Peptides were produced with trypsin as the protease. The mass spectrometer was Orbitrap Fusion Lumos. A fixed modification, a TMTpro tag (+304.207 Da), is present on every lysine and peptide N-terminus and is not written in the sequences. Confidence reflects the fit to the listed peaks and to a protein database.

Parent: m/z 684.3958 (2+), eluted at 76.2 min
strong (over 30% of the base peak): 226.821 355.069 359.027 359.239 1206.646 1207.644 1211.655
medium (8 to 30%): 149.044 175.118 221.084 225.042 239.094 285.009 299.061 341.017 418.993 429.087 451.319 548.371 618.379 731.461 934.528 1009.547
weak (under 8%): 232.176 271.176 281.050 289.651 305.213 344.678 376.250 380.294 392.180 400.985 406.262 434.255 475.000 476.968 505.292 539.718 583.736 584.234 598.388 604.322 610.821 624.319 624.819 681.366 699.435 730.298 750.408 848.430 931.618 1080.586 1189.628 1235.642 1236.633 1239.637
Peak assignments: 175.12 [y1 +R]; 359.24 [y3 +AL]; 750.41 [y6 +LYD]; 934.53 [y8 +AI]; 434.26 [b1 +E]; 505.29 [b2 +A]; 618.38 [b3 +I]; 731.46 [b4 +L]; 1009.55 [b6 +YD]; 1080.59 [b7 +A]; 271.18 [y2-NH3]; 406.26 [a1]; 305.21 [whole tag]
Sequence: EAILYDALR (0.99)
Calculated mass: 1366.7781 Da
Precursor mass error: -0.8 ppm
Explained intensity: 18%
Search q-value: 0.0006